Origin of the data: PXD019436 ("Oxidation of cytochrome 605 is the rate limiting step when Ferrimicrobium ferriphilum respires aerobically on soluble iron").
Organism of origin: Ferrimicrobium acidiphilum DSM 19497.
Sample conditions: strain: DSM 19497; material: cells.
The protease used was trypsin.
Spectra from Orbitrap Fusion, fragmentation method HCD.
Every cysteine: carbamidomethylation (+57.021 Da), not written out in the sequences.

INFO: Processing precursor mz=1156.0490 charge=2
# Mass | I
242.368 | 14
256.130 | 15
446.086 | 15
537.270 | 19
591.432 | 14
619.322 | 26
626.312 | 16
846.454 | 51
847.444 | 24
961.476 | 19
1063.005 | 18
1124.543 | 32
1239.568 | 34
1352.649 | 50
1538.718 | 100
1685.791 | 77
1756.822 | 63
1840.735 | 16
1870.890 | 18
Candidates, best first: {"DAPASLAFGELDYDGAVEALMR": "90%"}
Formula: C101H155N25O35S; Bond coverage: 10 of 21; Protein: Acetyltransferase Pat (FEAC_21050, A0A0D8FS62); Protein positions: 436-457; Organism: Ferrimicrobium acidiphilum; Order not fixed by the main ion series: D1-A2, P3-L6, G9-E10, G15-V17, E18-R22
Peak identities: 1538.718 [y14], 1685.791 [y15], 1756.822 [y16], 846.454 [y8], 1352.649 [y12], 1239.568 [y11], 1124.543 [y10], 619.322 [y5], 537.270 [b6-H2O], 961.476 [y9], 1063.005 [y20++], 626.312 [b7], 256.130 [a3]